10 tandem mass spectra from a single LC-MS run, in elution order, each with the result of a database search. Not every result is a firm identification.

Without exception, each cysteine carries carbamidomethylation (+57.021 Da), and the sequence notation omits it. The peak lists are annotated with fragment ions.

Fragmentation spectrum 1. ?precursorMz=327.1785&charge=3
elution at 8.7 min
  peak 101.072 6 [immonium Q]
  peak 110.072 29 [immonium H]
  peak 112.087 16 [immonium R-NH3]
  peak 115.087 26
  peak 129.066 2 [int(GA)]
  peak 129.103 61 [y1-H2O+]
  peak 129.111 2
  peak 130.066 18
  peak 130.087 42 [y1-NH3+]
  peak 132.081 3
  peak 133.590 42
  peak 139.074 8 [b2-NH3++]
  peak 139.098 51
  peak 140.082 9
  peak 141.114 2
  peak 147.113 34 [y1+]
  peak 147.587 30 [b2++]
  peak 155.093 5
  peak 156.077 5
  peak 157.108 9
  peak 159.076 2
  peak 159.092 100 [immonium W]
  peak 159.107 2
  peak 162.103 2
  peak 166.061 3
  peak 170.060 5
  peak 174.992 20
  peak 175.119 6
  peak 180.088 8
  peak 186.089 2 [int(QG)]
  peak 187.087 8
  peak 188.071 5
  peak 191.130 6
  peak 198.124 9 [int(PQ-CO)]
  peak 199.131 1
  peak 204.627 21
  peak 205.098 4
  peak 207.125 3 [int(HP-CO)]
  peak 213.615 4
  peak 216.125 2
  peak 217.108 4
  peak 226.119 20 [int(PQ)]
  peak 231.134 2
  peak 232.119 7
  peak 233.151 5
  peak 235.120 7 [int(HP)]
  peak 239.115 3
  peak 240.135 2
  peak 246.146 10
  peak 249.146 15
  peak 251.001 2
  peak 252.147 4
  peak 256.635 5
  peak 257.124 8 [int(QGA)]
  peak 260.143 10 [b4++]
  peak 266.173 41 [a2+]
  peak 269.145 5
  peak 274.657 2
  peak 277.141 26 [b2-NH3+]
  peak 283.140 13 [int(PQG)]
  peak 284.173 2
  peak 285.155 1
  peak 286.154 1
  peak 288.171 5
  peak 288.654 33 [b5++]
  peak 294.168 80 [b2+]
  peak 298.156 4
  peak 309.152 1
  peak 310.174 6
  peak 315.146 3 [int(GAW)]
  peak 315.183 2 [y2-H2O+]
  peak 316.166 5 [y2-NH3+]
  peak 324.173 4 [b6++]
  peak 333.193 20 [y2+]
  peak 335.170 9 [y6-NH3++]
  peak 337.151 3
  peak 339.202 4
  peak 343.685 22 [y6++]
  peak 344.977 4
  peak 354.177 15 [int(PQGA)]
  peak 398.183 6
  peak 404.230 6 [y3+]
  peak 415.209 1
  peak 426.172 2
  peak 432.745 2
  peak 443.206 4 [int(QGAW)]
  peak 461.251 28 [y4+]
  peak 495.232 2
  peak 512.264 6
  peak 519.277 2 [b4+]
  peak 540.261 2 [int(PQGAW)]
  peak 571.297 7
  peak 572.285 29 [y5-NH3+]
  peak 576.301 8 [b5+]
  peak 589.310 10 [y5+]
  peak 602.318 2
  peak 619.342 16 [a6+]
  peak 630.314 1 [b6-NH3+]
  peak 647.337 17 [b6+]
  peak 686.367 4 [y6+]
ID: RHPQGAWK (prob. 99%)
Modified residues: none
Formula: C44H66N16O10
Precursor mass error: -1.1 ppm
Share of listed intensity explained: 67%
Backbone bonds with an ion: 6 of 7
Source protein: Secretogranin-1 (CHGB, P05060)
Location: 458-465
Taxon: Homo sapiens
Observed mass: 978.514 Da

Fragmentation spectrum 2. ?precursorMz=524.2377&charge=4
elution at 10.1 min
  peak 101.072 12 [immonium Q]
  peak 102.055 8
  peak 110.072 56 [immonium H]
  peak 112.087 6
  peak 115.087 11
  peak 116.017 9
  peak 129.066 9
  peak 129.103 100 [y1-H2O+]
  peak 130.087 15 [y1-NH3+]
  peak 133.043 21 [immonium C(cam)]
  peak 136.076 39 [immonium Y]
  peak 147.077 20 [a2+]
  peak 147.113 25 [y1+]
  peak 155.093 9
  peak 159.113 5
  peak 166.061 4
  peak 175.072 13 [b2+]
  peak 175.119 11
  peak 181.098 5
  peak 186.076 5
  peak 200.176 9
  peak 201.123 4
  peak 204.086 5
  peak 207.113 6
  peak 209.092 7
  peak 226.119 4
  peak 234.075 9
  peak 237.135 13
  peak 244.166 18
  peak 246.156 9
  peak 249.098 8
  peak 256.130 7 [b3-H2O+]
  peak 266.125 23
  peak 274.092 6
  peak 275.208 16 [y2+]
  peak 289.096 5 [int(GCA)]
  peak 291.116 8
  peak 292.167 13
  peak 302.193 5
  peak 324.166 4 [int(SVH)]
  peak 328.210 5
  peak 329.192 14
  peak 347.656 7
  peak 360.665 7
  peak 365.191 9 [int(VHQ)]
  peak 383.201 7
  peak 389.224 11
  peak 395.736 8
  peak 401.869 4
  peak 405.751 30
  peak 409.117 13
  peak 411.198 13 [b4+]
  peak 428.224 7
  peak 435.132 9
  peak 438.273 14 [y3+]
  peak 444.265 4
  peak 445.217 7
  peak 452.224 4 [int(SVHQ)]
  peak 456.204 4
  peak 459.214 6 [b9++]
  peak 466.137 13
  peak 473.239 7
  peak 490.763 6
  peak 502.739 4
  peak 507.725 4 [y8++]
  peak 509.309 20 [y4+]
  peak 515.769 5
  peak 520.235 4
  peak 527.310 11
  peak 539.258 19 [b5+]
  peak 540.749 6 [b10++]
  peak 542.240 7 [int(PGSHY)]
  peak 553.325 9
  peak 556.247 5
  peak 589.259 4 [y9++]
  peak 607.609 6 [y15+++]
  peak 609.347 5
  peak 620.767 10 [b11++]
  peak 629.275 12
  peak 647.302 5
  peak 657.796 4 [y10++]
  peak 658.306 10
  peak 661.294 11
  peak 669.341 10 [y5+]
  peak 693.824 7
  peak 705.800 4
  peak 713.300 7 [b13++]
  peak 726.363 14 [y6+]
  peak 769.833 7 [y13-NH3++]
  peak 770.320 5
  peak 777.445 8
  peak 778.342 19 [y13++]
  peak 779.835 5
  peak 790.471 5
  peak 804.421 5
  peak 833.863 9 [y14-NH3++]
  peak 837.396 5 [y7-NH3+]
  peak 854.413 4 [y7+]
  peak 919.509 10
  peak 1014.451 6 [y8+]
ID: SSVHQPGSHYCQGCAYKK (prob. 99%)
Modified residues: only the fixed ones
Formula: C88H132N28O28S2
Precursor mass error: +0.5 ppm
Share of listed intensity explained: 51%
Backbone bonds with an ion: 14 of 17
Observed mass: 2092.922 Da

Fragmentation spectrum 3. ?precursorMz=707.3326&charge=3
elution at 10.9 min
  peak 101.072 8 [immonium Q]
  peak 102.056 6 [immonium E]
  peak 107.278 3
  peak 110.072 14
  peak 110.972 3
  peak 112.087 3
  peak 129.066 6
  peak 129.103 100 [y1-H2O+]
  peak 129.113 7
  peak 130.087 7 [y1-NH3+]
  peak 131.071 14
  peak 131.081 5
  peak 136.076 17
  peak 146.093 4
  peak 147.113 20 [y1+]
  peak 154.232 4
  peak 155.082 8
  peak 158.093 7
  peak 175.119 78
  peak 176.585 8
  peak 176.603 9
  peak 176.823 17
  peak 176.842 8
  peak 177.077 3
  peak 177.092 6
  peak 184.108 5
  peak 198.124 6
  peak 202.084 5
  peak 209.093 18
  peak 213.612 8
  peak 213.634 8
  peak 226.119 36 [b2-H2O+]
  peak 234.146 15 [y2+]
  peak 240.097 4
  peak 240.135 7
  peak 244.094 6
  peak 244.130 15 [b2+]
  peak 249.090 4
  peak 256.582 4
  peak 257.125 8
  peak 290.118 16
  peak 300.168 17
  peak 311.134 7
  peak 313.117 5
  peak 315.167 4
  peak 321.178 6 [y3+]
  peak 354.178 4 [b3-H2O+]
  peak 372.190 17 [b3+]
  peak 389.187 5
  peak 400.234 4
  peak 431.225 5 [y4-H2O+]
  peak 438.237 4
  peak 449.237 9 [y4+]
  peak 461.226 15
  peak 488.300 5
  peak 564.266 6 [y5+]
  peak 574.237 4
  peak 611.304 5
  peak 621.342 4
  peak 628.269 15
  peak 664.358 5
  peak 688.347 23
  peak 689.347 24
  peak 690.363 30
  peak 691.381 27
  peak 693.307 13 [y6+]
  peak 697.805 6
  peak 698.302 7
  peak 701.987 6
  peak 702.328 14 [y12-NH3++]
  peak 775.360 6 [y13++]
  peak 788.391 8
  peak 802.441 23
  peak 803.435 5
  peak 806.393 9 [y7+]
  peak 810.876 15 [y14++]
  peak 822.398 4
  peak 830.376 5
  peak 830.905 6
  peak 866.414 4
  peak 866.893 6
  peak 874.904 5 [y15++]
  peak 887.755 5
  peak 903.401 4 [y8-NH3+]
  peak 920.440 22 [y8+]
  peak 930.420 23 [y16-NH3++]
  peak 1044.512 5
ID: DKQQAEENEKNLEDQSSK (prob. 99%)
Modified residues: none
Formula: C84H138N26O38
Precursor mass error: +4.4 ppm
Share of listed intensity explained: 37%
Backbone bonds with an ion: 12 of 17
Source protein: Raftlin (RFTN1, Q14699)
Location: 470-487
Taxon: Homo sapiens
Observed mass: 2118.976 Da

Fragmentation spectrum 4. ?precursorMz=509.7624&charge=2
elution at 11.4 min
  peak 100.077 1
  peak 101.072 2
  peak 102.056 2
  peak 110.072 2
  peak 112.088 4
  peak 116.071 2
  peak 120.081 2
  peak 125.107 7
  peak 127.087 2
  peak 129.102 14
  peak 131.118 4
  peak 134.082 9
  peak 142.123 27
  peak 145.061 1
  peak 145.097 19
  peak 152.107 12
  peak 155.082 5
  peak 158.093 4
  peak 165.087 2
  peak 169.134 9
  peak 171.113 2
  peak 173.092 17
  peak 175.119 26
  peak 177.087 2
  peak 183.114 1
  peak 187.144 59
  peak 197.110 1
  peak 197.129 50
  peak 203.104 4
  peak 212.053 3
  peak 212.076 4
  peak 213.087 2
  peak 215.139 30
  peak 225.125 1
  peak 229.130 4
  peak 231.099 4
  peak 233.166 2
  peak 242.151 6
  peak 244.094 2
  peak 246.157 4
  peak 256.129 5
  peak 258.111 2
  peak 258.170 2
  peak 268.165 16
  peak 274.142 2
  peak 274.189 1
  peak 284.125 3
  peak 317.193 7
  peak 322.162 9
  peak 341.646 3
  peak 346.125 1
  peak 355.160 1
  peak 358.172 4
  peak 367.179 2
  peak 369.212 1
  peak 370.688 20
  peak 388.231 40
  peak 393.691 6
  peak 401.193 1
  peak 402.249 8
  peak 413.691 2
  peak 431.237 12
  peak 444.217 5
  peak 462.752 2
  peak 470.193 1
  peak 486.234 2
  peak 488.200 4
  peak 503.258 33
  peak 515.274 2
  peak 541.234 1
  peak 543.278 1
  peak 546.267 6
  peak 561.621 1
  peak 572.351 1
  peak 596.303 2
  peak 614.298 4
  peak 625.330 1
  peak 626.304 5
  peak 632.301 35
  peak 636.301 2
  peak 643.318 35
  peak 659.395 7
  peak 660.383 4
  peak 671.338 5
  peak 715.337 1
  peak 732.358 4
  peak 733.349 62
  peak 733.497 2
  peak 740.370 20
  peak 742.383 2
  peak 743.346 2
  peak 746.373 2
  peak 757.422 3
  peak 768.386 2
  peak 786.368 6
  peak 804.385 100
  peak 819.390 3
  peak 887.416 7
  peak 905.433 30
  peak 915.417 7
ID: unknown
Observed mass: 1017.510 Da

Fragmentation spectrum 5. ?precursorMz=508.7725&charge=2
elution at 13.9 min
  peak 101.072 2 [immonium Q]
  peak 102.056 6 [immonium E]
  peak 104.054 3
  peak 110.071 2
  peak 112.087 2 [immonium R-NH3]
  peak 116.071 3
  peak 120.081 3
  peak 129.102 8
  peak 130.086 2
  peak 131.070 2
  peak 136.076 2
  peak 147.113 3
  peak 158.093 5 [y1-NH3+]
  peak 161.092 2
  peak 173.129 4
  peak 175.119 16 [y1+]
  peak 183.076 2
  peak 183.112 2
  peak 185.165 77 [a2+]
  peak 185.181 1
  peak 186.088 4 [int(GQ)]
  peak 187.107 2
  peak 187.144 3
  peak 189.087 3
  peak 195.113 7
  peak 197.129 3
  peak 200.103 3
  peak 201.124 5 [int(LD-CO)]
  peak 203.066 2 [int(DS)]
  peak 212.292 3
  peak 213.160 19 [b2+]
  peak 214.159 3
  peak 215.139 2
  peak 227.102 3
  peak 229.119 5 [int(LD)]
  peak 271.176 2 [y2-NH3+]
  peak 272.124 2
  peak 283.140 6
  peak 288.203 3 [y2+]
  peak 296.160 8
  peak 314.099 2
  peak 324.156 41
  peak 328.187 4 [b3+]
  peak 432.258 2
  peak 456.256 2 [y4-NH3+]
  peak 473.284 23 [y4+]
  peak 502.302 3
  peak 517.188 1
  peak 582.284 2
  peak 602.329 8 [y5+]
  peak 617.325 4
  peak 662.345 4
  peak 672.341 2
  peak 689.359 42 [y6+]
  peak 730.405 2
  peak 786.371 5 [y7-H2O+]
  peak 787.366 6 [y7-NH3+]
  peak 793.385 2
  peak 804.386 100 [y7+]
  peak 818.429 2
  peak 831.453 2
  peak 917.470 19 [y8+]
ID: VLDSEGQLR (prob. 99%)
Modified residues: none
Formula: C42H73N13O16
Precursor mass error: +0.6 ppm
Share of listed intensity explained: 70%
Backbone bonds with an ion: 7 of 8
Source protein: EMILIN-1 (EMILIN1, Q9Y6C2)
Location: 504-512
Taxon: Homo sapiens
Observed mass: 1015.530 Da

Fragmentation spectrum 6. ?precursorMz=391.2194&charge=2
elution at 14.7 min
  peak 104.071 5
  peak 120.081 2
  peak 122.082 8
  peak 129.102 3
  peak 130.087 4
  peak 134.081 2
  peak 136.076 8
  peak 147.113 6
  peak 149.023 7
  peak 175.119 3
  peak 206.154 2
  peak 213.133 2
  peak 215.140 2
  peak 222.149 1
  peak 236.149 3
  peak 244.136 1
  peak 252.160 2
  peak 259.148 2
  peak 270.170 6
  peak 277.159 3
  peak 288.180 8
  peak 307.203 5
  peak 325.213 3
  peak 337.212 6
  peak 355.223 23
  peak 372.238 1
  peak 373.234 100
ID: unidentified
Observed mass: 780.424 Da

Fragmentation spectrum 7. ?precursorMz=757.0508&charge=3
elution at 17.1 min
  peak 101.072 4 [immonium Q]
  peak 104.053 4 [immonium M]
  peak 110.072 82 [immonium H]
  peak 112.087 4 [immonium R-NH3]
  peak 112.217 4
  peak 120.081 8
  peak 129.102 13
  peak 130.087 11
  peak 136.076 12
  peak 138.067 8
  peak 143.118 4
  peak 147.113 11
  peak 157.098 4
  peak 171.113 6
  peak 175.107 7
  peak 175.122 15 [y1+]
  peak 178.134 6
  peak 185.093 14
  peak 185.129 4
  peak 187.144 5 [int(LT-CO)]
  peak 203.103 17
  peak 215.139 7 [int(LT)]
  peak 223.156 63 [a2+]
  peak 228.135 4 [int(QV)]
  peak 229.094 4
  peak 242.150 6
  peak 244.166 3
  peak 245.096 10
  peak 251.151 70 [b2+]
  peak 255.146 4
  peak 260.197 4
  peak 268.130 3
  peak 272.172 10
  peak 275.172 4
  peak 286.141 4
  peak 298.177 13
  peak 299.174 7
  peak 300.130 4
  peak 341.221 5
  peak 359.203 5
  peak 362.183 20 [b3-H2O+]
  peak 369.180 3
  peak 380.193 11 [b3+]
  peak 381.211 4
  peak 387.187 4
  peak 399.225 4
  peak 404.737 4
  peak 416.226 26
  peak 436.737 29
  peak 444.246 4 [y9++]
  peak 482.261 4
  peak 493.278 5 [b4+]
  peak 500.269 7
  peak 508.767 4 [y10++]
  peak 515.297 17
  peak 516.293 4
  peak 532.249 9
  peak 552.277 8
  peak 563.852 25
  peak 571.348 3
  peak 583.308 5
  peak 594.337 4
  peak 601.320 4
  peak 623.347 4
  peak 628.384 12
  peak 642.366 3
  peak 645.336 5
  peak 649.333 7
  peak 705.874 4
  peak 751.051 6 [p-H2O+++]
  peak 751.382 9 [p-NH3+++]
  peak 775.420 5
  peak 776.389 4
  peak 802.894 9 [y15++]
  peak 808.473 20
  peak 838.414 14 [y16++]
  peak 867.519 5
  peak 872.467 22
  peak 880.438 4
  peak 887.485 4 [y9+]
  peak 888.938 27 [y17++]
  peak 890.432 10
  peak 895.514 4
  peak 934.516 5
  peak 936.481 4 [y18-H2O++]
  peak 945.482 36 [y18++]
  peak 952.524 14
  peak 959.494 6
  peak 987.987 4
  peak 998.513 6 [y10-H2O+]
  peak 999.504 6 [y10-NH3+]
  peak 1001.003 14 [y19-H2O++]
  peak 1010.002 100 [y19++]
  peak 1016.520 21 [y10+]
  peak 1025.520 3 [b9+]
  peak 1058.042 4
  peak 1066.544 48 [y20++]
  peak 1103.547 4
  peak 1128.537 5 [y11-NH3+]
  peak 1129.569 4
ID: HLELTATMQVEEATGQAAGRR (prob. 99%)
Modified residues: none
Formula: C93H157N31O33S
Precursor mass error: +1.1 ppm
Share of listed intensity explained: 54%
Backbone bonds with an ion: 10 of 20
Source protein: Rho GTPase-activating protein 36 (ARHGAP36, Q6ZRI8)
Location: 130-150
Taxon: Homo sapiens
Observed mass: 2268.131 Da

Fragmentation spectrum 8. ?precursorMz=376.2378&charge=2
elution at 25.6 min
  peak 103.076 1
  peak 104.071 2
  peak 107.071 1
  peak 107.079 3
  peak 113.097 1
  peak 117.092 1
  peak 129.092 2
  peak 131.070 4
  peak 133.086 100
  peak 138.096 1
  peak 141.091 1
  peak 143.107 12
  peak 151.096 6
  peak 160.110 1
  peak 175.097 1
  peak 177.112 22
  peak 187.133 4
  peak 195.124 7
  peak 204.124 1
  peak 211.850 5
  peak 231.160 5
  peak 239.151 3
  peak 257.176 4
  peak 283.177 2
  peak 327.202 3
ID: unidentified
Observed mass: 750.461 Da

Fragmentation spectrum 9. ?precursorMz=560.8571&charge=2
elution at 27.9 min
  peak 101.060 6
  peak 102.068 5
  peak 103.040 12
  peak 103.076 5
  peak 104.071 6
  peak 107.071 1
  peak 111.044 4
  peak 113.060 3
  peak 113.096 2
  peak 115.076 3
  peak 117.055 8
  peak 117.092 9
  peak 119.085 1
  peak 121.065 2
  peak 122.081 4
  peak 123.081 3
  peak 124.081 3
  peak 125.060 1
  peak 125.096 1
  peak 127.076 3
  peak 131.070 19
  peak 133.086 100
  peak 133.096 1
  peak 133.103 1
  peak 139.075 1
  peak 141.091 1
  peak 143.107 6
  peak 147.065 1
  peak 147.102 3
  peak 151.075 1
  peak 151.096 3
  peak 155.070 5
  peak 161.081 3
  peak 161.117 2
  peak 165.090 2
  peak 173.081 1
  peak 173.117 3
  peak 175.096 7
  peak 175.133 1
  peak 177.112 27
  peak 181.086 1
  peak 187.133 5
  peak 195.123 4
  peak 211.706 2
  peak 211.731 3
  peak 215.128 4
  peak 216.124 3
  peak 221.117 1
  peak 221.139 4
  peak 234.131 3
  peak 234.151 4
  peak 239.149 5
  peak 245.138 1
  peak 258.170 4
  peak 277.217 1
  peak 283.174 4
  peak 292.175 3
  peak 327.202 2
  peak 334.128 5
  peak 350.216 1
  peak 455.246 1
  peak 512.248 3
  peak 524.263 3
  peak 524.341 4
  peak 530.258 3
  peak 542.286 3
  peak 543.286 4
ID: unknown
Observed mass: 1119.700 Da

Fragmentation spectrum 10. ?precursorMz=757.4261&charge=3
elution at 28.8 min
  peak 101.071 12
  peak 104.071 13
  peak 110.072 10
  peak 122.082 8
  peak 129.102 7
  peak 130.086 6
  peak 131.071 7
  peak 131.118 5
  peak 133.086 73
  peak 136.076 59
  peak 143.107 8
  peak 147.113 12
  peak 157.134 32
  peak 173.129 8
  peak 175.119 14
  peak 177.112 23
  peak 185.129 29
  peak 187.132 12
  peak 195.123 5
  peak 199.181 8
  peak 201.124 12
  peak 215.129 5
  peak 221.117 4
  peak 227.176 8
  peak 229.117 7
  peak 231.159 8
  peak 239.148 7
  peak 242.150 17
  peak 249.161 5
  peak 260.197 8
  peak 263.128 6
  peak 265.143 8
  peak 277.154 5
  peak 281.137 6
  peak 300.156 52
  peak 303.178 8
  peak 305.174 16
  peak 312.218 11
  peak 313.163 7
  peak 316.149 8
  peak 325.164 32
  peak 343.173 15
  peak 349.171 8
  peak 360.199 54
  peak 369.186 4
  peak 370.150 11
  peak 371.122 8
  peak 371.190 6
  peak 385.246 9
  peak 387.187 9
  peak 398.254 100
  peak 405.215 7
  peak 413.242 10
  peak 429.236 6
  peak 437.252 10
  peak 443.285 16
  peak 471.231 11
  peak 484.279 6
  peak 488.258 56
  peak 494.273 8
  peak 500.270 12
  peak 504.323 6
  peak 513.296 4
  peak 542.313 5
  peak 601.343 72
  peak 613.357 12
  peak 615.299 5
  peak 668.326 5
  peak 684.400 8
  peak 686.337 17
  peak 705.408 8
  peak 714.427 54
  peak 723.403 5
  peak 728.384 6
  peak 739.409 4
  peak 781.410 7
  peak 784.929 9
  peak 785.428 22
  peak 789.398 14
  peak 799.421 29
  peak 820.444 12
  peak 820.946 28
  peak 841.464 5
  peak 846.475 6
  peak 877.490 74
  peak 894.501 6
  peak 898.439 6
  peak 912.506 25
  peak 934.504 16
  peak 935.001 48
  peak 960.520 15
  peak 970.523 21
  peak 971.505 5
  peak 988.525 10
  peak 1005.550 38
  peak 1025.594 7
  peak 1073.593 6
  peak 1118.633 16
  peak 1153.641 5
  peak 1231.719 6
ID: no reliable match
Observed mass: 2269.256 Da

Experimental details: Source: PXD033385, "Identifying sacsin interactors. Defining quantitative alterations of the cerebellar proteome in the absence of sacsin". Organisms in this study: Homo sapiens and Mus musculus. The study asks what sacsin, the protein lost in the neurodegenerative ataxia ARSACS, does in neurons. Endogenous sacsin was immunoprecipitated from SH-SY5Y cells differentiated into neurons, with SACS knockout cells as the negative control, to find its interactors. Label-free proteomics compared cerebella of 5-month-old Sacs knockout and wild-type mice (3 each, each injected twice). Experimental condition: strain: SH-SY5Y; material: SH-SY5Y cells differentiated into neurons; genotype: SACS knockout; treatment: anti-sacsin immunoprecipitation; extract: sacsin immunoprecipitation eluate; method: Q Exactive HF. Proteins were proteolysed with trypsin. The spectra were recorded with HCD fragmentation.